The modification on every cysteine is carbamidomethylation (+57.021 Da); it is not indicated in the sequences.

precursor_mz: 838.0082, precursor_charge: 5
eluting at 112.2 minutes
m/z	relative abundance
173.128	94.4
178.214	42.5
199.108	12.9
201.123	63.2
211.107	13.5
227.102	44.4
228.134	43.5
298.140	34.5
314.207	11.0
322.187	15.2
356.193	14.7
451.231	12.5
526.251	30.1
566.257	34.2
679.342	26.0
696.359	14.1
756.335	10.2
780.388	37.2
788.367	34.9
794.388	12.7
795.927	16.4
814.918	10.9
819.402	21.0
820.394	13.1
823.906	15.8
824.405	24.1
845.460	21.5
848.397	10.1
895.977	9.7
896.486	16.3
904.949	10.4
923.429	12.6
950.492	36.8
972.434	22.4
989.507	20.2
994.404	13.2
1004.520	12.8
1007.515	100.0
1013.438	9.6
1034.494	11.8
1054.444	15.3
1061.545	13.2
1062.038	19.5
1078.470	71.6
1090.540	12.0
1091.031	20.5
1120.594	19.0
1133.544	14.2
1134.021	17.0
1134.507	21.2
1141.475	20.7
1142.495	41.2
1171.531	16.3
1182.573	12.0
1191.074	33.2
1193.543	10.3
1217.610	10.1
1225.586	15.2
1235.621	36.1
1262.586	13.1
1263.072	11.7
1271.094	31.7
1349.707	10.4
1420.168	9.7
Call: TVIGPDGHKEVTKEVVTSEDGSDCPEAIDLGIGTLDEFR
Match confidence: fairly confident
Mods: only the fixed ones; Formula: C178H285N47O67S; Calculated mass: 4185.0060 Da; Precursor mass error: -0.3 ppm; Explained intensity: 61%; Bonds covered: 17 of 38; Precursor neutral mass: 4185.005 Da
Matched peaks:
| m/z | ion |
|---|---|
| 173.128 | a2 |
| 199.108 | int. PE-CO |
| 201.123 | b2 |
| 227.102 | int. PE |
| 228.134 | int. GIG |
| 298.140 | int. PEA |
| 314.207 | b3 |
| 322.187 | y2 |
| 451.231 | y3 |
| 526.251 | int. PEAID |
| 566.257 | y4 |
| 679.342 | y5 |
| 780.388 | y6 |
| 794.388 | b23^3 |
| 795.927 | b15^2 |
| 814.918 | y15-NH3^2 |
| 819.402 | y7-H2O |
| 845.460 | b16^2 |
| 895.977 | b17^2 |
| 896.486 | b17^2 13C |
| 950.492 | y8 |
| 989.507 | y9-H2O |
| 1007.515 | y9 |
| 1061.545 | b20^2 |
| 1062.038 | b20^2 13C |
| 1120.594 | y10 |
| 1182.573 | b23-NH3^2 |
| 1191.074 | b23^2 |
| 1217.610 | b12-NH3 |
| 1235.621 | y11 |
| 1262.586 | b24-NH3^2 |
| 1271.094 | b24^2 |

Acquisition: Sample organism: Macaca mulatta. The sample: material: depleted plasma; health: cortical injury of primary motor cortex; time: 14 days after injury (before second infusion). Enzymatic digestion was performed using trypsin. Acquired on Orbitrap Fusion Lumos with HCD.